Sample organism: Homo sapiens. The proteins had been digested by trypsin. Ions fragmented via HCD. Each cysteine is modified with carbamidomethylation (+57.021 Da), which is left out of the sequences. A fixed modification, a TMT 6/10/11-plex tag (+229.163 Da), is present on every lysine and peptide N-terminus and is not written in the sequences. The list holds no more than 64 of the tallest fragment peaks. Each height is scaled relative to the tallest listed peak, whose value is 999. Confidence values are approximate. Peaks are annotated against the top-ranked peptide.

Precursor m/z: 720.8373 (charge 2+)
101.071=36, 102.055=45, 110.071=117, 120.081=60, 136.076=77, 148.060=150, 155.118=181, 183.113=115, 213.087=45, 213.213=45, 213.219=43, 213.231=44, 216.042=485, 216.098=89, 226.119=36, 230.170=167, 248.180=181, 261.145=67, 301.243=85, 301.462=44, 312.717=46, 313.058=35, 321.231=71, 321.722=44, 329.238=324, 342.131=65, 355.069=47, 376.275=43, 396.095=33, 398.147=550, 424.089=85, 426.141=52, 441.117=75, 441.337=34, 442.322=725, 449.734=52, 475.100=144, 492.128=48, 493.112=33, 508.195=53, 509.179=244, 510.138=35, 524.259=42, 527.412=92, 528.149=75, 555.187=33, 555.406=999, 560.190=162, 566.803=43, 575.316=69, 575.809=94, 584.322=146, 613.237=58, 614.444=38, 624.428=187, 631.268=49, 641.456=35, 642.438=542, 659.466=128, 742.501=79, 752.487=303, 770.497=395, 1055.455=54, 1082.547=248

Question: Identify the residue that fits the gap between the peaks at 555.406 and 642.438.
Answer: A gap of 87.032 fits serine (S), residue mass 87.032.

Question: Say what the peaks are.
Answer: 555.406 = b3; 442.322 = b2; 642.438 = b4; 216.042 = immonium Y(ph); 770.497 = b5; 329.238 = b1; 752.487 = b5-H2O; 1082.547 = b7-H3PO4; 624.428 = b4-H2O; 230.170 = cleaved tag; 148.060 = y1; 527.412 = a3; 216.098 = SQ internal; 301.243 = a1; 742.501 = a5; 136.076 = immonium Y; 261.145 = y2; 102.055 = immonium E; 614.444 = a4; 101.071 = immonium Q

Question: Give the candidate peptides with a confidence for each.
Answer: VLLSQY[Phospho]S[Phospho]LE (confidence 0.99)

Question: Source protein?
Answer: LHFPL tetraspan subfamily member 3 protein (LHFPL3, Q86UP9), residues 228 to 236.

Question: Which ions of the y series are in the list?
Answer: y1 and y2.

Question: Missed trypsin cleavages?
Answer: No site was missed.